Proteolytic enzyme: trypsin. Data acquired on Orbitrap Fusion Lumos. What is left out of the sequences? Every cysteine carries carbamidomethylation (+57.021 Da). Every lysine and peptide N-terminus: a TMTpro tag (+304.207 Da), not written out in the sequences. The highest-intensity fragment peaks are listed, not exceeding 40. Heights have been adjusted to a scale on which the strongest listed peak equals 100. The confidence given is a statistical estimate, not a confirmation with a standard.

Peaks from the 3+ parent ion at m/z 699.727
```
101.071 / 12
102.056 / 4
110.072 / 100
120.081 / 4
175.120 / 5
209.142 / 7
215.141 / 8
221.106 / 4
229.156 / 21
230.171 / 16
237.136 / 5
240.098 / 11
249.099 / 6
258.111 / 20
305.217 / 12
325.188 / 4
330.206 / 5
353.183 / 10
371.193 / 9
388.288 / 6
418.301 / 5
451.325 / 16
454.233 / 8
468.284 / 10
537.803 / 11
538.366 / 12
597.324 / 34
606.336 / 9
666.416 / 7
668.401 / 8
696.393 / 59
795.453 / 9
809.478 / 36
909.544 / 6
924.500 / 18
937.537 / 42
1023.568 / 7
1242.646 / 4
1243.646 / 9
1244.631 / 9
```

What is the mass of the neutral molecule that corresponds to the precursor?
2096.159 Da. Working: subtract the proton mass 1.00728 from the m/z, then multiply by 3.

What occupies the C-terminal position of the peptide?
Lysine (K)

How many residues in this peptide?
Residue count: 12.

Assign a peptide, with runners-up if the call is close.
YEVIQHVEEQSK
ID confidence: 99%
Not ruled out: none

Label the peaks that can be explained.
101.071 (Q immonium) | 102.056 (E immonium) | 110.072 (H immonium) | 209.142 (internal HV-CO) | 237.136 (internal HV) | 240.098 (internal EQ-H2O) | 258.111 (internal EQ) | 305.217 (intact tag) | 451.325 (y1) | 468.284 (b1) | 537.803 (b6++) | 597.324 (b2) | 666.416 (y3) | 668.401 (a3) | 696.393 (b3) | 795.453 (y4) | 809.478 (b4) | 909.544 (a5) | 924.500 (y5) | 937.537 (b5) | 1023.568 (y6)

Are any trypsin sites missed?
None present.